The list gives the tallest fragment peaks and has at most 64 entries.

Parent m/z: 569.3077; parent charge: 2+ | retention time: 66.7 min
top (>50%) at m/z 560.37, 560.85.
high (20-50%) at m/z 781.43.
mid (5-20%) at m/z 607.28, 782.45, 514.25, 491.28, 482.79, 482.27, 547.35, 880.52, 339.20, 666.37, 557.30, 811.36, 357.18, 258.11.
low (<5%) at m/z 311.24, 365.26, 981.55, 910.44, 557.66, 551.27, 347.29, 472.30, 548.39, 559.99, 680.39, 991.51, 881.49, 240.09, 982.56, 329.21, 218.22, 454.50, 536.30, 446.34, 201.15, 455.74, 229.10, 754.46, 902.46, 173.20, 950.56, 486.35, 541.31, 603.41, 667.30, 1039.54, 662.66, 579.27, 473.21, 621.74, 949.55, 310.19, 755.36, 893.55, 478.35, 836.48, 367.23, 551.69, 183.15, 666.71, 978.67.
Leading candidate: VGTVDSTLFAK
Estimated probability: 99%
Mods: none | Chemical formula: C51H84N12O17 | Theoretical neutral mass: 1136.6077 Da | Cleavages seen: 9 of 10 | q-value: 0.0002 | From protein: Cilia- and flagella-associated protein 45 (AB1Y20_011796, A0AB34IJ60) | Species: Prymnesium parvum | Precursor neutral mass: 1136.601 Da
Fragment assignments:
y2-NH3 201.15
y2 218.22
b3-H2O 240.09
b3 258.11
a4 329.21
b4-H2O 339.20
y3-H2O 347.29
b4 357.18
y3 365.26
b5 472.30
y4 478.35
y9++ 491.28
b6-H2O 541.31
precursor-H2O++ 560.37
y5 579.27
y6 666.37
y7 781.43
y7 isotope 782.45
y8 880.52
y8 isotope 881.49
b9-H2O 902.46
y9 981.55
y9 isotope 982.56
b10 991.51

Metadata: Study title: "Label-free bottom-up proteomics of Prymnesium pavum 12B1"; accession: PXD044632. The material is from Prymnesium parvum. Experimental condition: strain: 12B1; material: lyophilized cell pellet; extract: tryptic peptides (urea/SDS lysate). The enzyme used for digestion was trypsin. Recorded with CID fragmentation (instrument: Orbitrap Fusion). The fragment scans are low resolution (about ±0.5 m/z).